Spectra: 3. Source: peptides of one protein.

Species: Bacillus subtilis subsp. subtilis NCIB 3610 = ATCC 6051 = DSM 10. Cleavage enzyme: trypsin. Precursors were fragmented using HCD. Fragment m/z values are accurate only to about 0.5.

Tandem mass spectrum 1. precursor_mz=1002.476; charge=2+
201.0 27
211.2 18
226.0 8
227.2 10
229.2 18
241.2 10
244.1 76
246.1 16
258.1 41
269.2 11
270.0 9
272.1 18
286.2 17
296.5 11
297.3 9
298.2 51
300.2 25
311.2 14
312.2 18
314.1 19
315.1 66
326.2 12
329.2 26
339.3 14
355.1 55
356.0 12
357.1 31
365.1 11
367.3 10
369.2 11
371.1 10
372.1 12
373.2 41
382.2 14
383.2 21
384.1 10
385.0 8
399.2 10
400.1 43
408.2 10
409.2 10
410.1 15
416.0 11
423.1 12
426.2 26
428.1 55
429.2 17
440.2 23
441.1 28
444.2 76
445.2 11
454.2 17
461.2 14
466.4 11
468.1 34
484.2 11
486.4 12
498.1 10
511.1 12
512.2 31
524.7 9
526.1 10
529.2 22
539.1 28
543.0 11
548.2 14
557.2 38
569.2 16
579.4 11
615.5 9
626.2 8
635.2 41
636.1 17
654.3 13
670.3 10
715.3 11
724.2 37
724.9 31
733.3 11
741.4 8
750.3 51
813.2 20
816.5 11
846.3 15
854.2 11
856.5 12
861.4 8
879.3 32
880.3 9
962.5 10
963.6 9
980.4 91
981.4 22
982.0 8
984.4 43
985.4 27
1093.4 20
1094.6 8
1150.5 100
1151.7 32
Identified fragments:
246.1 → y2
272.1 → a3
300.2 → b3
357.1 → b4
400.1 → a5
410.1 → b5-H2O
428.1 → b5
429.2 → b5 iso1
461.2 → y4
529.2 → a6
539.1 → b6-H2O
548.2 → y5
557.2 → b6
626.2 → a7
635.2 → y6
636.1 → y6 iso1
654.3 → b7
724.2 → y14²⁺
733.3 → y7-NH3
750.3 → y7
854.2 → b9
879.3 → y8
880.3 → y8 iso1
980.4 → y9
981.4 → y9 iso1
1093.4 → y10
1150.5 → y11
1151.7 → y11 iso1
Top candidate: ALDGAEPAEGITEDSSNTVK, probability 0.99

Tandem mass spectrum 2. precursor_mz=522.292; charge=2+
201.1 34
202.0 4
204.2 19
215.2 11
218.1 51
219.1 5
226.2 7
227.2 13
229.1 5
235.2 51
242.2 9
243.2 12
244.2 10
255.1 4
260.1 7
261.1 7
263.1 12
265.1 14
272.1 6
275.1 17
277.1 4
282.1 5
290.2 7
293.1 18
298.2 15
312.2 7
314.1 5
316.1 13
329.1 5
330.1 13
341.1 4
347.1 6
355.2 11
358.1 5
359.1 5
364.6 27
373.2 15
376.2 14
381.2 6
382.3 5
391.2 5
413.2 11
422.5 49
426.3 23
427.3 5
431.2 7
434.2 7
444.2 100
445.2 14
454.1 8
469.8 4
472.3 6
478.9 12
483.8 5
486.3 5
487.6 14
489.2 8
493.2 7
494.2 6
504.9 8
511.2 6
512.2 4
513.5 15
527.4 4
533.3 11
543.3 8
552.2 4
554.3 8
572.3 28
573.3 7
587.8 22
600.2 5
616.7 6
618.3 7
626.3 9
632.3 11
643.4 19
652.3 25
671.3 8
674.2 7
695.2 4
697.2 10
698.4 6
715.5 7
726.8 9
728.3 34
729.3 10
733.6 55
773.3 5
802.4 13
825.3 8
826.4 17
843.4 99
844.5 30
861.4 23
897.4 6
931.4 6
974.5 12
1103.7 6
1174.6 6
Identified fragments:
201.1 → b2
218.1 → y2
298.2 → b3-H2O
316.1 → b3
329.1 → y3-H2O
330.1 → y3-NH3
347.1 → y3
355.2 → b4-H2O
364.6 → y7²⁺
373.2 → b4
422.5 → y8²⁺
444.2 → y4
445.2 → y4 iso1
454.1 → b5-H2O
472.3 → b5
478.9 → y9²⁺
554.3 → y5-H2O
572.3 → y5
573.3 → y5 iso1
671.3 → y6
697.2 → b7
698.4 → b7 iso1
728.3 → y7
729.3 → y7 iso1
826.4 → b8
843.4 → y8
844.5 → y8 iso1
897.4 → b9
Top candidate: SIDGVKPEAK, probability 0.99

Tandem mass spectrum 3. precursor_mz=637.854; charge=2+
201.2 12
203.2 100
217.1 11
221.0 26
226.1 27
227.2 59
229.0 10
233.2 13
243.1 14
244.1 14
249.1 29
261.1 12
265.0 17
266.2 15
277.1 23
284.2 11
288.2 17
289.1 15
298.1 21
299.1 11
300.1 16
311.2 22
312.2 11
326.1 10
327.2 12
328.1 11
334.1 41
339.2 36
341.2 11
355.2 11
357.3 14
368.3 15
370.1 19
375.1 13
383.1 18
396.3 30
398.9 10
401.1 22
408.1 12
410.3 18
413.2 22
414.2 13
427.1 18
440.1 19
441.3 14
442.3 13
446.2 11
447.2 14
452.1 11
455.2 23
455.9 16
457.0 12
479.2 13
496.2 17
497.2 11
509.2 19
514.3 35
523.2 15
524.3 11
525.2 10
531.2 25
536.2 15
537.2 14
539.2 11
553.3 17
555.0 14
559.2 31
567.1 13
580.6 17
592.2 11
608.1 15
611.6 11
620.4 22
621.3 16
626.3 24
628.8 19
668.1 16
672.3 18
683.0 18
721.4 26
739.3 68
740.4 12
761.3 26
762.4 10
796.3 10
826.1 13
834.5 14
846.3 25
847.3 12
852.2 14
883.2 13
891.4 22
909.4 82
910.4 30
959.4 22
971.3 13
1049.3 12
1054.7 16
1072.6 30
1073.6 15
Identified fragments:
203.2 → y2
227.2 → b2
298.1 → b3
413.2 → b4
496.2 → b5-H2O
514.3 → b5
536.2 → y5
628.8 → p-H2O²⁺
721.4 → b8-H2O
739.3 → b8
740.4 → b8 iso1
834.5 → b9-H2O
909.4 → b10
910.4 → b10 iso1
1072.6 → b11
1073.6 → b11 iso1
Top candidate: IIADTPGAIGYLA, probability 0.99

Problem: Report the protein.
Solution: Phosphate-binding protein PstS (pstS, P46338).

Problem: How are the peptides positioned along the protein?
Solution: ALDGAEPAEGITEDSSNTVK (181-200), IIADTPGAIGYLA (202-214), SIDGVKPEAK (227-236).

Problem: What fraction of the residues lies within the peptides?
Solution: 14% of the sequence (43 out of 300 residues).